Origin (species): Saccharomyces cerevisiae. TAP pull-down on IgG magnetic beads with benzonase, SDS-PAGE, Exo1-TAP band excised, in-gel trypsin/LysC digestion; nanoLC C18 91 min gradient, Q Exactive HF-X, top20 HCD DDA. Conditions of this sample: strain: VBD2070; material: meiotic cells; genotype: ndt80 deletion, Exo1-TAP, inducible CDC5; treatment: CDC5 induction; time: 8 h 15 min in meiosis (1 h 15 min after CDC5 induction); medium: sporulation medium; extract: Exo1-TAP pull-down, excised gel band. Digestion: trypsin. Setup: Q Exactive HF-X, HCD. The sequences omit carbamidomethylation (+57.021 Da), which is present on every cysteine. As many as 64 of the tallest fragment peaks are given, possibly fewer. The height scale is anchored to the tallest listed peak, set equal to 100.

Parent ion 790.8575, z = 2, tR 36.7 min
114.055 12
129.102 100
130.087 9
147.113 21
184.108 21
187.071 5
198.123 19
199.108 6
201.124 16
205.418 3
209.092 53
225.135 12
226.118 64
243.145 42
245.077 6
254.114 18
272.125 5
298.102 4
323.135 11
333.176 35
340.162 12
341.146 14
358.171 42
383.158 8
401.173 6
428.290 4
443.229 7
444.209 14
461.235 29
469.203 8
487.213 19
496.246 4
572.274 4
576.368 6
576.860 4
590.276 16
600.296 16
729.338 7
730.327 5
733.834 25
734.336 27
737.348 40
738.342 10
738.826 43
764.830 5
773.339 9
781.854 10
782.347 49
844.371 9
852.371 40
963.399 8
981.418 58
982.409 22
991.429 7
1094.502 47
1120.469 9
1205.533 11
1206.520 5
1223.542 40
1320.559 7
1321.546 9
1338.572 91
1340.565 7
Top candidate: NKDELEDFEQGEK
Probability: 99%
Could also be: none
Elemental formula: C66H101N17O28; Theoretical neutral mass: 1579.7002 Da; Mass error: +0.2 ppm; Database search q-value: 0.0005; Order not shown by the fragments: G11-E12
Assigned peaks:
- 129.102: y1-H2O
- 130.087: y1-NH3
- 147.113: y1
- 187.071: internal-GE
- 225.135: b2-H2O
- 226.118: b2-NH3
- 243.145: b2
- 245.077: internal-DE
- 333.176: y3
- 340.162: b3-H2O
- 341.146: b3-NH3
- 358.171: b3
- 443.229: y4-H2O
- 444.209: y4-NH3
- 461.235: y4
- 469.203: b4-H2O
- 487.213: b4
- 572.274: y5-H2O
- 590.276: y5
- 600.296: b5
- 729.338: b6
- 733.834: y12++
- 734.336: y12++ isotope
- 737.348: y6
- 781.854: precursor-H2O++
- 782.347: precursor-NH3++
- 844.371: b7
- 852.371: y7
- 963.399: y8-H2O
- 981.418: y8
- 991.429: b8
- 1094.502: y9
- 1120.469: b9
- 1205.533: y10-H2O
- 1206.520: y10-NH3
- 1223.542: y10
- 1320.559: y11-H2O
- 1321.546: y11-NH3
- 1338.572: y11